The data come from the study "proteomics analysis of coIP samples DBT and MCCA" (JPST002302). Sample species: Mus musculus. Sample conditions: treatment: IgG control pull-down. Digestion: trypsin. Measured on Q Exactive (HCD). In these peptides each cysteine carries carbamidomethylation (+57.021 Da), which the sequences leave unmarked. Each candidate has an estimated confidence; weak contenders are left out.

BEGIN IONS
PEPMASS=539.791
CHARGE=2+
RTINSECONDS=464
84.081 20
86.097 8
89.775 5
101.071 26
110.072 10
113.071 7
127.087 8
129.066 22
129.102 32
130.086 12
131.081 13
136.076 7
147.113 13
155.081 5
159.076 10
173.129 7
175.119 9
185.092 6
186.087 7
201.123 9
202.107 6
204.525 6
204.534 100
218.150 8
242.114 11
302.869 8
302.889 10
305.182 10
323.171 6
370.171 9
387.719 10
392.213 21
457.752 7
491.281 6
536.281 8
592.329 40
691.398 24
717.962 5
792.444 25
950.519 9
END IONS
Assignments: 147.113 = y1 | 218.150 = y2 | 305.182 = y3 | 392.213 = y4 | 491.281 = y5 | 592.329 = y6 | 691.398 = y7 | 792.444 = y8 | 950.519 = y10 | 129.066 = b2 | 186.087 = b3 | 129.102 = y1-H2O | 130.086 = y1-NH3 | 201.123 = y2-NH3 | 387.719 = y8-H2O++ | 370.171 = b5-H2O | 101.071 = a2 | 131.081 = int. GT-CO | 159.076 = int. GT | 84.081 = imm K-NH3
Putative peptide: GAGTTVTVSSAK (0.99)
Elemental formula: C44H79N13O18
Calculated monoisotopic mass: 1077.5666 Da
Explained intensity: 58%
Cleavages seen: 10 of 11
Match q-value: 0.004
Organism: Mus musculus
Neutral mass: 1077.567 Da
Peptide ends: one end was not made by the enzyme
Order taken from the database: G1-A2